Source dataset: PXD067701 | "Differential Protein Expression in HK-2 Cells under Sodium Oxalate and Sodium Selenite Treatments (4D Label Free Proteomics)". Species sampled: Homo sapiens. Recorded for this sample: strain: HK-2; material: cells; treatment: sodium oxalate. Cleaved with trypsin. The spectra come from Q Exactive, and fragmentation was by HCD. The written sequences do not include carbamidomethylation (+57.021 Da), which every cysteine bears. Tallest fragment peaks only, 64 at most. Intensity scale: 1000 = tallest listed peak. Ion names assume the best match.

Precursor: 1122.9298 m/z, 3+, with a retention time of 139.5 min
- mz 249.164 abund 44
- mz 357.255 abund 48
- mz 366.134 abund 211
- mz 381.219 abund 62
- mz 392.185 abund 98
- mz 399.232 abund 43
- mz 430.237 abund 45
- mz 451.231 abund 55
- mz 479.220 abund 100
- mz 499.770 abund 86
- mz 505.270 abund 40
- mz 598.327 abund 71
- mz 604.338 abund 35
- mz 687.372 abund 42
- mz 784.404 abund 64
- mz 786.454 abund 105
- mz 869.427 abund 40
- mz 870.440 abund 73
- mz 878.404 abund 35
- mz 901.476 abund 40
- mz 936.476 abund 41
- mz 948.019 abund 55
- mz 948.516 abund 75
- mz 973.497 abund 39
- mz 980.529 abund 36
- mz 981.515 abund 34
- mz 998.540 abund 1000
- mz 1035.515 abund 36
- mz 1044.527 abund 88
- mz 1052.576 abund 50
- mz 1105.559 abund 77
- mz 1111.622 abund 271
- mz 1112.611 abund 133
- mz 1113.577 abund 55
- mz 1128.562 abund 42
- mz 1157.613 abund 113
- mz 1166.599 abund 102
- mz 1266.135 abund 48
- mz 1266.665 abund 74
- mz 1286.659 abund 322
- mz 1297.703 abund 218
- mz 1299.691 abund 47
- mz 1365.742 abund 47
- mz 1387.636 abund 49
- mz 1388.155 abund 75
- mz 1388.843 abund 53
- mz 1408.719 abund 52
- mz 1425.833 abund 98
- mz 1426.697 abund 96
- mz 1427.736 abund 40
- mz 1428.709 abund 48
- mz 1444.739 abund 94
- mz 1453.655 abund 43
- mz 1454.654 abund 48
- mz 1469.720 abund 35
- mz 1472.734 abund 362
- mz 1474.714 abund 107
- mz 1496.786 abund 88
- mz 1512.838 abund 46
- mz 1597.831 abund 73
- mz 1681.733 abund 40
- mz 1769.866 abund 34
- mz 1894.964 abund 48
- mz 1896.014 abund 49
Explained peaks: 430.237 y4+, 687.372 y6+ +TR, 786.454 y7+ +V, 901.476 y8+ +D, 998.540 y9+ +P, 499.770 y9++, 1111.622 y10+ +L, 1297.703 y11+ +W, 1496.786 y13+ +AQ, 1597.831 y14+ +T, 948.019 y17++ +PSL, 1105.559 y19++ +EW, 1266.135 y22++ +HAL, 392.185 b3+ +LYD, 505.270 b4+ +L, 604.338 b5+ +V, 973.497 b8+ +MTH, 1044.527 b9+ +A, 1157.613 b10+ +L, 1286.659 b11+ +E, 1472.734 b12+ +W, 1769.866 b15+ +PSL, 1035.515 b18++ +TAQ, 1128.562 b19++ +W, 980.529 y9-H2O+, 981.515 y9-NH3+, 1408.719 y12-NH3+, 249.164 a2+, 1444.739 a12+, 451.231 internal HALE, 598.327 internal PSLTAQ, 948.516 y17++ 13C
Best match: LYDLVMTHALEWPSLTAQWLPDVTRPEGK
Probability correct: 99%
Alternative assignments: none found
PTMs: none
Elemental formula: C155H236N38O44S
Theoretical neutral mass: 3365.7118 Da
Precursor error: +16.5 ppm
Intensity explained: 65%
Cleavages seen: 18 of 28
Protein: Histone-binding protein RBBP4 (RBBP4, Q09028)
Protein positions: 31-59
Residues the ladder does not order: L1-D3, M6-T7, P13-L15, A17-Q18, T24-R25, P26-K29